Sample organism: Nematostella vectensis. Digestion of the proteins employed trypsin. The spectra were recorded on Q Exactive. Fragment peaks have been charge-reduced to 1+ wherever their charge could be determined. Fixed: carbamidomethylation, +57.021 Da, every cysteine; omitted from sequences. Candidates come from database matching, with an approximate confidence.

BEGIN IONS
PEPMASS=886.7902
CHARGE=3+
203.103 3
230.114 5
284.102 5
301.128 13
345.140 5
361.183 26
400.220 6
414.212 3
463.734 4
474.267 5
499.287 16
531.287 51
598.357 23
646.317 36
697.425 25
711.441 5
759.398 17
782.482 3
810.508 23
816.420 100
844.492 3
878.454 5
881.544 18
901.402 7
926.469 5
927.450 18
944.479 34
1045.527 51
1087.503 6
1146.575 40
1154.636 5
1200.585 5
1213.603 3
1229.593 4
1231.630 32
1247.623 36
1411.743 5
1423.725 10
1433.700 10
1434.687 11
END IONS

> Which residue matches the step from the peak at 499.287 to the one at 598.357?
Gap: 99.070 | Match: valine (V) | Residue mass: 99.068

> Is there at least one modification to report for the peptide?
Negative.

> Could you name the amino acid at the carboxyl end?
Arginine, i.e. R.

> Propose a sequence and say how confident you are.
VDKGVVVLAGTDAGETTTQGLDGLGER
Posterior probability: 99%

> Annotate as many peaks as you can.
203.103: internal TT
230.114: internal TQ
345.140: internal AGTD
361.183: y3
400.220: b4
463.734: y9-H2O++
474.267: y4
499.287: b5
531.287: y5
598.357: b6
646.317: y6
697.425: b7
759.398: y7
810.508: b8
816.420: y8
881.544: b9
926.469: y9-H2O
927.450: y9-NH3
944.479: y9
1045.527: y10
1146.575: y11
1154.636: b12
1247.623: y12
1411.743: b15